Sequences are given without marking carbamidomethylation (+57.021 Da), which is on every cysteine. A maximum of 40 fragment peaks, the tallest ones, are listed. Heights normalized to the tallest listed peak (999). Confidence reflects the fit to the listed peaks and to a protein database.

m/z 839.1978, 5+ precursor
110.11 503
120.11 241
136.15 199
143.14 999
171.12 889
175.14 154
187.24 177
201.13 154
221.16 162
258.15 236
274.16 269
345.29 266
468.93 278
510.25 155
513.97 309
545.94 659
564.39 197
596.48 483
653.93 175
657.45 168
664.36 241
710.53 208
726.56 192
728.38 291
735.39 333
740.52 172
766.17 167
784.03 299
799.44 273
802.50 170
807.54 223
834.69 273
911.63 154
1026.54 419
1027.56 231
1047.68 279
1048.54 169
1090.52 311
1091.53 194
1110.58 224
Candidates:
  VASGEAGGITQHIGAYHVETDNGM[Oxidation]ITFLDTPGHAAFTSM[Oxidation]R, probability 90%
Mods: oxidation on M24 and oxidation on M39 | Cleavages seen: 15 of 39 | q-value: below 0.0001 | Order not shown by the fragments: V1-A2, G4-D21, N22-I25, P31-G32, T37-M39
Fragment assignments:
143.14	a2
171.12	b2
545.94	y10^2
110.11	immonium H
596.48	y11^2
1090.52	y10
784.03	y14^2
728.38	y6
1047.68	b21^2
468.93	y8^2
799.44	y7
834.69	y15^2
120.11	immonium F
258.15	b3
710.53	y13^2
136.15	immonium Y
653.93	y12^2
657.45	y5
510.25	y4
175.14	y1

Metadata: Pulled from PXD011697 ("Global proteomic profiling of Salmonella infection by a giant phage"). The sample comes from Salmonella phage SPN3US. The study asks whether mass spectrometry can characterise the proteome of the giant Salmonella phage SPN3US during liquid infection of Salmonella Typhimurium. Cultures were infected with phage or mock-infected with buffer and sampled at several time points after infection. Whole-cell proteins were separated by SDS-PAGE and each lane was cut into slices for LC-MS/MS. Sample details: material: cells; medium: M9CA medium with glucose. Proteolytic enzyme: trypsin. Measured on Orbitrap Fusion Lumos. Fragment masses are of low resolution, good to about 0.5 m/z.